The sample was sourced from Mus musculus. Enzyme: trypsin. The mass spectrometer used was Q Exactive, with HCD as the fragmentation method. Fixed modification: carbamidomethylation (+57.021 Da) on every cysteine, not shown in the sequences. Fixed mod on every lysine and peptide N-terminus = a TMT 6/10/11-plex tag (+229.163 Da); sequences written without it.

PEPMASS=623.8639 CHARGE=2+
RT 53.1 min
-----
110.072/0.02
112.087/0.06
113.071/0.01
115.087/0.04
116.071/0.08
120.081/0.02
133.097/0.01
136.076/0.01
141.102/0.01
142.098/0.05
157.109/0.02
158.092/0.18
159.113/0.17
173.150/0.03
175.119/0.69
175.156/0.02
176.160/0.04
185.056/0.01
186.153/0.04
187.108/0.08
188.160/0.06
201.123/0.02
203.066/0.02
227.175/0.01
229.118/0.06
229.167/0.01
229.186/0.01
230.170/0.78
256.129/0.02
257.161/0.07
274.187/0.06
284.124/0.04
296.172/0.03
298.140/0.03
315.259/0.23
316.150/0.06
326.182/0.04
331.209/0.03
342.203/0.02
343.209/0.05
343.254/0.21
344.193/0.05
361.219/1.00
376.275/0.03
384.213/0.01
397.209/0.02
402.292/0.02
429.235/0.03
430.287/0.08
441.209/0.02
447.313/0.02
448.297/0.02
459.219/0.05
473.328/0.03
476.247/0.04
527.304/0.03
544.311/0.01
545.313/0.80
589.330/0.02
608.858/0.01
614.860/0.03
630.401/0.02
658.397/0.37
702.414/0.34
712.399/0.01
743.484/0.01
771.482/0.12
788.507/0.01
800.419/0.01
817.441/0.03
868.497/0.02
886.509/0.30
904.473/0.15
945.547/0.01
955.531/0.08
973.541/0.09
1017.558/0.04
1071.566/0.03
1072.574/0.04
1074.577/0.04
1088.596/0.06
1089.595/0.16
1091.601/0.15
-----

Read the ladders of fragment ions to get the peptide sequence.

The precursor's neutral mass is 1245.713 Da, given m/z 623.8639 and charge 2+.

y ions read from the C-terminal end; the starting point is water plus a proton (19.018):
y1 175.119: +156.101 = R
y2 274.187: +99.068 = V
y3 361.219: +87.032 = S
y4 476.247: +115.028 = a gap consistent with D
y5 589.330: +113.083 = L/I
y6 702.414: +113.084 = L/I
y7 817.441: +115.027 = D
y8 904.473: +87.032 = S
Between the last y ion and the whole peptide (MH+): 342.25 = L/I with the terminal +229.16

Series: b; read from: N-terminus; start: a proton (1.007):
b1 343.254: +342.247 = L/I with the terminal +229.16
b2 430.287: +87.033 = S
b3 545.313: +115.026 = D
b4 658.397: +113.084 = L/I
b5 771.482: +113.085 = L/I
b6 886.509: +115.027 = a gap consistent with D
b7 973.541: +87.032 = S
From the final b ion to the full peptide (MH+, water subtracted): 255.17 = possibly R + V (order not shown)

These steps get as far as LSDLL(115.027 Da)SVR, leaving the gaps open. I and L are not distinguished.

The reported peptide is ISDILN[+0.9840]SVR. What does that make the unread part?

Gap 115.027 -> N[+0.9840] (115.027)
Total: 1245.713 Da calculated, 1245.713 Da from the precursor.

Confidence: 99%
Fragment assignments:
112.087,imm R-NH3
157.109,y(1)-H2O
158.092,y(1)-NH3
159.113,internal SV-CO
175.119,y(1)
185.056,internal SD-H2O
187.108,internal SV
201.123,internal DI-CO
203.066,internal SD
227.175,internal IL
229.118,internal DI
230.170,intact tag
257.161,y(2)-NH3
274.187,y(2)
298.140,internal SDI-H2O
315.259,a(1)
316.150,internal SDI
342.203,internal DIL
343.209,y(3)-H2O
343.254,b(1)
344.193,y(3)-NH3
361.219,y(3)
402.292,a(2)
429.235,internal SDIL
430.287,b(2)
459.219,y(4)-NH3
476.247,y(4)
527.304,b(3)-H2O
545.313,b(3)
589.330,y(5)
614.860,precursor-H2O^2+
630.401,a(4)
658.397,b(4)
702.414,y(6)
743.484,a(5)
771.482,b(5)
800.419,y(7)-NH3
817.441,y(7)
868.497,b(6)-H2O
886.509,b(6)
904.473,y(8)
945.547,a(7)
955.531,b(7)-H2O
973.541,b(7)